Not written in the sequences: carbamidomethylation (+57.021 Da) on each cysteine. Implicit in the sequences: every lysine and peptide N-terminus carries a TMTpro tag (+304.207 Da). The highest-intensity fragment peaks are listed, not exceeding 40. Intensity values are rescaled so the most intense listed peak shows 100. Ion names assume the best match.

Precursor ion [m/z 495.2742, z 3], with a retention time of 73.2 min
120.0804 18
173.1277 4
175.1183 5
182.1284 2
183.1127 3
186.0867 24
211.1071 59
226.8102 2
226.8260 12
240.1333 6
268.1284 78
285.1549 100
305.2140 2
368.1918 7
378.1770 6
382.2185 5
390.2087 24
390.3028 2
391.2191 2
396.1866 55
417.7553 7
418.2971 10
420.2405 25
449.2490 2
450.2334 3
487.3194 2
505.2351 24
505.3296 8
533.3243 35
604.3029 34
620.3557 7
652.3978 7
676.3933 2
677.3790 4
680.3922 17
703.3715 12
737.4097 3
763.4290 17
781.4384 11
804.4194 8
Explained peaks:
175.1183 y_1
390.2087 y_3
505.2351 y_4
604.3029 y_5
703.3715 y_6
804.4194 y_7
420.2405 b_1
533.3243 b_2
680.3922 b_3
781.4384 b_4
763.4290 b_4-18
505.3296 a_2
652.3978 a_3
120.0804 imm(F)
305.2140 intact tag
Assignment: DLFTVVDSQR, 99%
Modifications: only the fixed ones; Elemental formula: C59[13C]7H107N15[15N]2O21; Theoretical neutral mass: 1482.8003 Da; Precursor error: +0.3 ppm; Matched intensity: 38%; Bond coverage: 8 of 9; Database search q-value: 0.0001; Protein match: Uncharacterized protein (Bd3761, Q6MH04); Organism: Bdellovibrio bacteriovorus; Neutral mass: 1482.801 Da; Order not shown by the fragments: S8-Q9

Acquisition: The sample is from Bdellovibrio bacteriovorus HD100. Sample conditions: strain: HD100 and K-12 MG1655; material: cell pellet; genotype: wild type; medium: Ca/HEPES buffer. Digestion: trypsin. The experiment used Orbitrap Fusion Lumos as its mass spectrometer.